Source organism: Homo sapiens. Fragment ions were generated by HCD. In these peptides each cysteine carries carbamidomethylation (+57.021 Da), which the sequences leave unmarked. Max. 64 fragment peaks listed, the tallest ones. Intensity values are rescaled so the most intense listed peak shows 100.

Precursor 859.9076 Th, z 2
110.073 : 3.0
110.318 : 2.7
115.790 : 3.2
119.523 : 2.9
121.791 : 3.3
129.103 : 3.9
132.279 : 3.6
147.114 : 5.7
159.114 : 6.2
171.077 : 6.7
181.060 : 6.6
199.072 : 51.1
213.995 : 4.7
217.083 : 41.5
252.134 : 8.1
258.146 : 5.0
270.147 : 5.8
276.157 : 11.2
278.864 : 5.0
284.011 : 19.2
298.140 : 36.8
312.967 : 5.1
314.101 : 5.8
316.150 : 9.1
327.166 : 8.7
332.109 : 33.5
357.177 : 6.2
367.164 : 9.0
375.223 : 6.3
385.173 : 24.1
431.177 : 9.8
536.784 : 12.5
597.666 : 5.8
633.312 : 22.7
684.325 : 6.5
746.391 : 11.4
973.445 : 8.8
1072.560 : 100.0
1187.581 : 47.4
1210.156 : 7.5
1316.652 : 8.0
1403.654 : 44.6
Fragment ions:
  129.10 y1-H2O
  147.11 y1
  199.07 b2-H2O
  217.08 b2
  258.15 y2-H2O
  276.16 y2
  298.14 b3-H2O
  314.10 SED-H2O internal
  316.15 b3
  327.17 PTQ internal
  332.11 SED internal
  375.22 y3
  385.17 b4-H2O
  431.18 VSED internal
  536.78 y9(2+)
  633.31 y5
  746.39 y6
  1072.56 y9
  1187.58 y10
  1403.65 y12
Peptide matches: {"ESVSEDPTQLEEVEK": 0.99}
Elemental formula: C71H115N17O32; Calculated mass: 1717.7894 Da; Intensity explained: 78%; Source protein: N-terminal kinase-like protein (SCYL1, Q96KG9); Residues: 538-552; Species: Homo sapiens; Measured neutral mass: 1717.801 Da; Residues whose order the peaks leave open: E1-S2, S4-E5, P7-Q9